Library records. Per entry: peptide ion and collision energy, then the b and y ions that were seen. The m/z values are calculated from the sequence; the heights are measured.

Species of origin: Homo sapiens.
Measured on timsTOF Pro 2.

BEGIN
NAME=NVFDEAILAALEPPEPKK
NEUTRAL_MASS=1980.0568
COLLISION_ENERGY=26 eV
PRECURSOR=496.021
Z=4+
|Product m/z|Height|annotation|
|-----|-----|-----|
|596.850|100|y11++|
|372.261|92|y3+|
|348.208|80|y6++|
|695.409|76|y6+|
|501.303|68|y4+|
|937.535|64|y8+|
|676.294|53|b6+|
|1079.609|46|y10+|
|598.356|44|y5+|
|1008.572|44|y9+|
|824.451|31|y7+|
|789.378|28|b7+|
END

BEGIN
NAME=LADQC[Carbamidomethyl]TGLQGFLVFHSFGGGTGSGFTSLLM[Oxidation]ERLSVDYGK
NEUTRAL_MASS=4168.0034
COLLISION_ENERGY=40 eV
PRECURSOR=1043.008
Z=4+
|Product m/z|Height|annotation|
|-----|-----|-----|
|1039.017|100|y19++|
|959.983|79|y17++|
|689.292|73|b6+|
|844.417|67|b15++|
|367.198|50|y3+|
|1241.600|50|y24++|
|987.456|45|b9+|
|1096.039|44|y21++|
|1198.084|42|y23++|
|859.398|37|b8+|
|588.245|37|b5+|
|428.214|36|b4+|
|1169.550|23|b23++|
END

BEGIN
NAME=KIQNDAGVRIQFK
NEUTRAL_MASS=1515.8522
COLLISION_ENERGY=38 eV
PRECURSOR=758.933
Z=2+
|Product m/z|Height|annotation|
|-----|-----|-----|
|370.245|100|b3+|
|422.240|95|y3+|
|599.315|83|b5+|
|918.552|82|y8+|
|1223.686|76|b11+|
|1147.622|75|y10+|
|1033.579|74|y9+|
|982.543|68|b9+|
|691.425|63|y5+|
|826.442|53|b8+|
|1275.680|41|y11+|
|847.515|32|y7+|
|1388.765|10|y12+|
END

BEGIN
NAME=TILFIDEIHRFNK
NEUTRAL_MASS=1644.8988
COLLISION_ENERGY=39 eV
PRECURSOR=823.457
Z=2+
|Product m/z|Height|annotation|
|-----|-----|-----|
|261.156|100|y2+|
|814.468|64|y6+|
|475.292|60|b4+|
|328.223|59|b3+|
|701.384|56|y5+|
|588.376|55|b5+|
|408.224|50|y3+|
|1058.538|49|y8+|
|703.403|41|b6+|
|1431.774|41|y11+|
|1318.690|40|y10+|
|564.325|38|y4+|
|1171.622|37|y9+|
|1082.588|36|b9+|
|832.445|29|b7+|
|943.511|27|y7+|
END

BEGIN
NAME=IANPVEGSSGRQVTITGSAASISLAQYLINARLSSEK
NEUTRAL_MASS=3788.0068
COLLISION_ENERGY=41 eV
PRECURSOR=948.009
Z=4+
|Product m/z|Height|annotation|
|-----|-----|-----|
|1140.613|100|y22++|
|299.171|85|b3+|
|624.335|85|b6+|
|846.968|68|y15++|
|947.026|67|y17++|
|495.293|58|b5+|
|755.405|57|b15++|
|982.544|53|y18++|
|948.992|52|b20++|
|698.863|47|b14++|
|648.339|46|b13++|
|913.474|35|b19++|
|1061.579|35|y20++|
|396.224|29|b4+|
|746.910|27|y13++|
|363.187|25|y3+|
|803.452|24|y14++|
|1295.670|23|b13+|
|509.288|22|y9++|
|711.391|22|y12++|
|1090.089|22|y21++|
|598.805|21|b12++|
|877.955|20|b18++|
|992.508|20|b21++|
|1049.050|20|b22++|
|563.304|19|y5+|
|1248.656|19|b26++|
|805.928|19|b16++|
|1197.155|17|y23++|
|647.362|17|y11++|
|790.442|17|y7+|
|1017.569|17|y9+|
|903.510|16|y16++|
|1018.063|16|y19++|
|855.421|15|b9+|
|1247.679|15|y24++|
|1492.812|14|y13+|
|834.439|14|b17++|
|904.485|13|y8+|
|1092.566|13|b23++|
|1361.243|12|y26++|
|1196.602|12|b12+|
|719.405|11|y6+|
|1130.653|11|y10+|
|565.830|11|y10++|
|1421.775|10|y12+|
|1396.718|10|b14+|
|768.389|10|b8+|
|1509.802|10|b15+|
|1297.213|10|y25++|
|681.357|10|b7+|
|1184.627|9|b25++|
|1692.928|9|y15+|
|1293.716|8|y11+|
|1068.543|7|b11+|
|1386.730|4|b28++|
END

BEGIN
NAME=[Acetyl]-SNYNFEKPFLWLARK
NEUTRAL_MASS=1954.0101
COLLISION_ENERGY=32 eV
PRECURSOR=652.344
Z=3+
|Product m/z|Height|annotation|
|-----|-----|-----|
|774.938|100|y12++|
|717.916|73|y11++|
|644.382|68|y10++|
|579.861|61|y9++|
|337.211|57|y5++|
|856.470|56|y13++|
|487.335|51|y4+|
|673.414|50|y5+|
|1030.620|50|y8+|
|786.498|45|y6+|
|904.960|43|b14++|
|374.251|40|y3+|
|407.156|33|b3+|
|1287.757|26|y10+|
|668.267|21|b5+|
|933.567|21|y7+|
|1158.715|17|y9+|
|791.390|13|b12++|
END

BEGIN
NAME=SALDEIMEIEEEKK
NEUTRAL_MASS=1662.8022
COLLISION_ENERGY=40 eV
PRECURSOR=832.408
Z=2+
|Product m/z|Height|annotation|
|-----|-----|-----|
|904.462|100|y7+|
|775.420|84|y6+|
|516.230|82|b5+|
|662.336|81|y5+|
|387.187|78|b4+|
|1277.629|77|y10+|
|889.397|76|b8+|
|272.160|71|b3+|
|1392.656|64|y11+|
|533.293|53|y4+|
|1002.481|53|b9+|
|1035.503|44|y8+|
|760.355|37|b7+|
|1131.524|33|b10+|
|1148.587|29|y9+|
|404.250|7|y3+|
END

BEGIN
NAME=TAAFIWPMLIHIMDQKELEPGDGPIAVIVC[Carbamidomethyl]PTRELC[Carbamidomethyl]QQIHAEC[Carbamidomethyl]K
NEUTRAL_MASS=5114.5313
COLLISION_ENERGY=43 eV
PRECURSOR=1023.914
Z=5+
|Product m/z|Height|annotation|
|-----|-----|-----|
|1134.581|100|b19++|
|690.361|84|b6+|
|1183.108|82|b20++|
|1071.516|76|y17++|
|965.440|75|y15++|
|884.949|72|b15++|
|1014.974|71|y16++|
|391.198|67|b4+|
|504.282|67|b5+|
|507.223|65|y4+|
|1424.699|65|y25++|
|1031.538|62|b9+|
|644.282|61|y5+|
|1156.569|55|y19++|
|1013.518|47|b17++|
|641.344|47|b11++|
|244.129|31|b3+|
|436.186|30|y3+|
|1438.230|28|b26++|
|1489.220|24|y26++|
|1173.514|17|y9+|
|1121.051|15|y18++|
END

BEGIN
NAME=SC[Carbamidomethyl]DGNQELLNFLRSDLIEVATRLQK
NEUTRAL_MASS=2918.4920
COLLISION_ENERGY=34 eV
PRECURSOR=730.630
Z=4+
|Product m/z|Height|annotation|
|-----|-----|-----|
|408.259|100|y7++|
|716.441|97|y6+|
|686.893|57|y12++|
|248.070|49|b2+|
|944.552|49|y8+|
|585.864|45|y10++|
|534.161|44|b5+|
|764.944|39|y13++|
|952.042|39|y16++|
|1008.584|38|y17++|
|472.780|36|y8++|
|1131.474|35|b10+|
|904.346|33|b8+|
|662.220|30|b6+|
|645.404|28|y5+|
|388.255|28|y3+|
|931.939|27|b16++|
|420.118|27|b4+|
|815.510|26|y7+|
|875.397|25|b15++|
|895.020|24|y15++|
|821.486|23|y14++|
|544.357|23|y4+|
|1057.636|22|y9+|
|791.262|18|b7+|
|1065.126|12|y18++|
|363.097|3|b3+|
END